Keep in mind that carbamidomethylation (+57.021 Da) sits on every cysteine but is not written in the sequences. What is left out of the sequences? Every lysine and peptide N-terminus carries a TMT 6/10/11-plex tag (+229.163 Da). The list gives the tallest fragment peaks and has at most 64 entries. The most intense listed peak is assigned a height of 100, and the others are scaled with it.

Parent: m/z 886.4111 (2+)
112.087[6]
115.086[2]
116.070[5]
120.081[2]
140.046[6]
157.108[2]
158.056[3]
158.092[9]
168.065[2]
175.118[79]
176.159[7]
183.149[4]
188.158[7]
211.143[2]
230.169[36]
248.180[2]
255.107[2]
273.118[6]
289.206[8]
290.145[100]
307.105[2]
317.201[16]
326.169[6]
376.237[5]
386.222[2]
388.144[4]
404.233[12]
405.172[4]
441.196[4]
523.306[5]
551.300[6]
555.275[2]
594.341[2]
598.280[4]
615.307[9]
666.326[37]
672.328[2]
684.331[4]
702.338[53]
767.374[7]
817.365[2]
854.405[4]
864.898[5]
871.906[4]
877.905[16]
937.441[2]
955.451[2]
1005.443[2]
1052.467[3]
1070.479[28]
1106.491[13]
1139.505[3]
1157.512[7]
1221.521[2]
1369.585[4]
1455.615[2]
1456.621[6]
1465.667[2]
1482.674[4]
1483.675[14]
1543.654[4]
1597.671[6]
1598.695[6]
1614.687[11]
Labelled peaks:
- 112.09: imm R-NH3
- 120.08: imm F
- 157.11: y1-H2O
- 158.09: y1-NH3
- 175.12: y1
- 183.15: int(PL-CO)
- 211.14: int(PL)
- 230.17: cleaved tag
- 273.12: y2-NH3
- 289.21: a1
- 290.15: y2
- 317.20: b1
- 326.17: int(PLD)
- 376.24: a2
- 386.22: b2-H2O
- 388.14: y3-NH3
- 404.23: b2
- 405.17: y3
- 441.20: int(PLDD)
- 523.31: a3
- 551.30: b3
- 598.28: y5-NH3
- 615.31: y5
- 666.33: b4
- 684.33: y6-H2O
- 702.34: y6
- 767.37: b5
- 817.37: y7
- 854.41: b6
- 937.44: b7-H2O
- 955.45: b7
- 1005.44: y9
- 1052.47: b8-H2O
- 1070.48: b8
- 1106.49: y10
- 1139.51: b9-H2O
- 1157.51: b9
- 1221.52: y11
- 1455.62: y13
- 1482.67: b12
Ranking: {"SSFDTSTDSPLDDR": "secure"}
Modifications: only the fixed ones; Monoisotopic mass: 1770.8111 Da; Bond coverage: 12 of 13; Protein: Integrin beta (NEMVEDRAFT_v1g80868, A7RGD5); Residues: 66-79; Precursor neutral mass: 1770.808 Da

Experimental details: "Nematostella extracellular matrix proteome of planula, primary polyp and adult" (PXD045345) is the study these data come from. Derived from Nematostella vectensis. Conditions of this sample: material: decellularized mesoglea (extracellular matrix). The digesting enzyme was trypsin. Which instrument? Q Exactive.